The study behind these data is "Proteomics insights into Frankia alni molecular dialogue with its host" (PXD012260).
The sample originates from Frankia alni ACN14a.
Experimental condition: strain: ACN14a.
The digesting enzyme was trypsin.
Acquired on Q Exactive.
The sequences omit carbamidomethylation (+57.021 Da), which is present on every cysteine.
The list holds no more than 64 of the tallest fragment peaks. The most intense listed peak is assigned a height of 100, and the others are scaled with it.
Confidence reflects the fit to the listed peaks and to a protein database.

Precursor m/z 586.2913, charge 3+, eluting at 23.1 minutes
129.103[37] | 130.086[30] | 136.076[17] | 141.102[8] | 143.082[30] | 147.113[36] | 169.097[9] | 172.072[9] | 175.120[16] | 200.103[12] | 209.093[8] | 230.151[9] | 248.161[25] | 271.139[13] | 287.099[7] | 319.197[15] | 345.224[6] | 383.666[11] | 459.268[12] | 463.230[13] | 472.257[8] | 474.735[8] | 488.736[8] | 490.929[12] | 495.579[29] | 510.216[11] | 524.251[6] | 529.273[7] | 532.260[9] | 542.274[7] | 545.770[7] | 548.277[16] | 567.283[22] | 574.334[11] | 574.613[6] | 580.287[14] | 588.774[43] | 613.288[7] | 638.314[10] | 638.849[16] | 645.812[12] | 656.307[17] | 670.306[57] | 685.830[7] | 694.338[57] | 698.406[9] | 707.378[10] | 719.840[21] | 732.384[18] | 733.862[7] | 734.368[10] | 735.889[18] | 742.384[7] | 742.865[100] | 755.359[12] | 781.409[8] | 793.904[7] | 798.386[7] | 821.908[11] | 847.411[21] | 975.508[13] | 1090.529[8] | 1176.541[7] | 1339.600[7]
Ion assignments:
147.113 y1
248.161 y2
319.197 y3
781.409 y7
638.849 y11++
707.378 y12++
735.889 y13++
529.273 y14+++
821.908 y15++
548.277 y15+++
567.283 y16+++
172.072 b3
287.099 b4
383.666 b8++
488.736 b10++
524.251 b11++
1176.541 b12
588.774 b12++
1339.600 b13
670.306 b13++
719.840 b14++
755.359 b15++
129.103 y1-H2O
130.086 y1-NH3
230.151 y2-H2O
580.287 p-H2O+++
136.076 Y immonium
Top candidate: GGGDGHERPIAEYVATK
Probability correct: 99%
Other candidates: none found
PTMs: none | Elemental formula: C75H117N23O26 | Monoisotopic mass: 1755.8540 Da | Error: -1.1 ppm | Matched intensity: 46% | Bonds covered: 14 of 16 | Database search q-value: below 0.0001 | Protein: Peptidase (FRAAL2825, Q0RLY4) | Protein positions: 26-42 | Organism: Frankia alni | Neutral mass: 1755.852 Da | Order not fixed by the main ion series: E7-R8, P9-I10